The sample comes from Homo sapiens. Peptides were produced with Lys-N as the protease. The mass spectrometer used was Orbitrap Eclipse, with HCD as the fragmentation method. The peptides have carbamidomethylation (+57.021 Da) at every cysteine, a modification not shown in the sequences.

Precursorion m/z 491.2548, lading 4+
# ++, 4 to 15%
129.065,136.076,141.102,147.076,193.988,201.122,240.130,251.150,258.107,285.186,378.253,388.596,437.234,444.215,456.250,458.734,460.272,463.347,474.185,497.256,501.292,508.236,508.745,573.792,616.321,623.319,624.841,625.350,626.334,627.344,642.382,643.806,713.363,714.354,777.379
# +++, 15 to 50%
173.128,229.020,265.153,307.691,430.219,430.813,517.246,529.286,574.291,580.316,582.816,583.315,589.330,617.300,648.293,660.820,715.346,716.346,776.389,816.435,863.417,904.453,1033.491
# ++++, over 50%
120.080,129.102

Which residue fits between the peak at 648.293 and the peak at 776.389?
The gap comes to 128.096. The residue that fits is lysine (K), residue mass 128.095.

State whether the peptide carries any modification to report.
Negative.

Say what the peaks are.
648.293: y(5) | 776.389: y(6) | 904.453: y(7) | 1033.491: y(8) | 517.246: y(8)^2 | 573.792: y(9)^2 | 617.300: y(10)^2 | 660.820: y(11)^2 | 430.219: b(3) | 529.286: b(4) | 265.153: b(4)^2 | 642.382: b(5) | 816.435: b(7) | 444.215: y(7)-NH3^2 | 508.236: y(8)-H2O^2 | 508.745: y(8)-NH3^2 | 625.350: b(5)-NH3 | 456.250: b(8)-H2O^2 | 501.292: a(4)

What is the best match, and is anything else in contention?
SWRVISSIEQKTERNE
How sure: 99%

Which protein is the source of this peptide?
14-3-3 protein beta/alpha (YWHAB, P31946), residues 60 to 75.

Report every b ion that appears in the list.
b3, b4, b5 and b7.

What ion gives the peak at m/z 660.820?
The signal at m/z 660.820 corresponds to y(11)^2, namely the last 11 residues (SSIEQKTERNE), charge 2+.